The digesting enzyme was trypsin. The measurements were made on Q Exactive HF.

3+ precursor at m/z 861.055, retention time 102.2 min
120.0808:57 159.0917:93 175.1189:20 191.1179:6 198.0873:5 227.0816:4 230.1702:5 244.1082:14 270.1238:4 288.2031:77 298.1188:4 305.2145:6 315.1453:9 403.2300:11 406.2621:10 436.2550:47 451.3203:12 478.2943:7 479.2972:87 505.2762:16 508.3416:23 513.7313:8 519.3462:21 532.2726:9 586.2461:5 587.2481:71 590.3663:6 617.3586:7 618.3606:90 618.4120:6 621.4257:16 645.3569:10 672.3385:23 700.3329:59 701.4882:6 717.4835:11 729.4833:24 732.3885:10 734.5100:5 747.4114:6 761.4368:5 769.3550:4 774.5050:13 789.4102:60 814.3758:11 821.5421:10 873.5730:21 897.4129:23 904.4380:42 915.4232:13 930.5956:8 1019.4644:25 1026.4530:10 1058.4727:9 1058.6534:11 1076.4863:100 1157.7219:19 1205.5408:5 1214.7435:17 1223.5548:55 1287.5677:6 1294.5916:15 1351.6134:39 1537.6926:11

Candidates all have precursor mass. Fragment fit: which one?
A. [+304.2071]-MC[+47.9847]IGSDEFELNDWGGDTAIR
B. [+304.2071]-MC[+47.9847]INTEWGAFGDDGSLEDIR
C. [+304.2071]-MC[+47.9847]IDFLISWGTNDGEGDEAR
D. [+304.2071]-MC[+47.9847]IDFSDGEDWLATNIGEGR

The answer is B.

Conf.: fairly high, 90%
Matched peaks: immonium F (120.0808) | immonium W (159.0917) | y1 (175.1189) | internal WG (244.1082) | y2 (288.2031) | whole tag (305.2145) | internal WGA (315.1453) | y3 (403.2300) | b1 (436.2550) | y4 (532.2726) | b2 (587.2481) | y5 (645.3569) | a3 (672.3385) | b3 (700.3329) | y6 (732.3885) | y14²⁺ (769.3550) | y7 (789.4102) | b4 (814.3758) | b5-H2O (897.4129) | y8 (904.4380) | b5 (915.4232) | y9 (1019.4644) | b6-H2O (1026.4530) | y10-H2O (1058.4727) | y10 (1076.4863) | y11-H2O (1205.5408) | y11 (1223.5548) | b8 (1287.5677) | y12 (1294.5916) | y13 (1351.6134) | y14 (1537.6926)